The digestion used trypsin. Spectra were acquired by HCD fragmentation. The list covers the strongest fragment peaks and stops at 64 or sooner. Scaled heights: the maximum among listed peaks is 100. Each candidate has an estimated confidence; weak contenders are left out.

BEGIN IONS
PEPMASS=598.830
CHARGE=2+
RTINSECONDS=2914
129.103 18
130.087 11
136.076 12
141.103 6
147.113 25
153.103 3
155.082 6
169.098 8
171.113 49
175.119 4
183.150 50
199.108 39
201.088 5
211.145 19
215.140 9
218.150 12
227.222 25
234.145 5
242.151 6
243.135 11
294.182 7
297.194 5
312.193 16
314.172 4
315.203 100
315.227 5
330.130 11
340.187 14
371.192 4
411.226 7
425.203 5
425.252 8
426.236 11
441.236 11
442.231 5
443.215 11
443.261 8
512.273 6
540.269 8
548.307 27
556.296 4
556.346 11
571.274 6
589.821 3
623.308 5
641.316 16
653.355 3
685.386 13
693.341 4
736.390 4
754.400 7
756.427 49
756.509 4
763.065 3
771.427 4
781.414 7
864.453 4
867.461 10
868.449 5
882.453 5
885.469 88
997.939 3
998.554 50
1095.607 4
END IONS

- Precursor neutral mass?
  1195.645 Da, where the mass equals 2 times (m/z − 1.00728).

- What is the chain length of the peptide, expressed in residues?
  Residue count: 11.

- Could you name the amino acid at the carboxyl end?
  Lysine (K)

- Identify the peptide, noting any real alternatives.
  TPIEAELQPAK
ID confidence: 99%

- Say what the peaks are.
  y1-H2O 129.10
y1-NH3 130.09
int PA-CO 141.10
y1 147.11
int PA 169.10
a2 171.11
int PI-CO 183.15
b2 199.11
int EA 201.09
int PI 211.15
int IE-CO 215.14
y2 218.15
int LQ 242.15
int IE 243.14
b3-H2O 294.18
y3-H2O 297.19
b3 312.19
int IEA 314.17
y3 315.20
int EAE 330.13
int PIE 340.19
int ELQ 371.19
int PIEA 411.23
y4-H2O 425.25
y4-NH3 426.24
b4 441.24
int AELQ 442.23
int IEAE 443.22
y4 443.26
b5 512.27
int PIEAE 540.27
y10^2 548.31
y5 556.35
prec-H2O^2 589.82
b6-H2O 623.31
b6 641.32
int PIEAEL 653.36
y6 685.39
b7-H2O 736.39
b7 754.40
y7 756.43
b8-H2O 864.45
y8-H2O 867.46
y8-NH3 868.45
b8 882.45
y8 885.47
y9 998.55
y10 1095.61

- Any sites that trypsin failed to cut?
  No missed cleavages.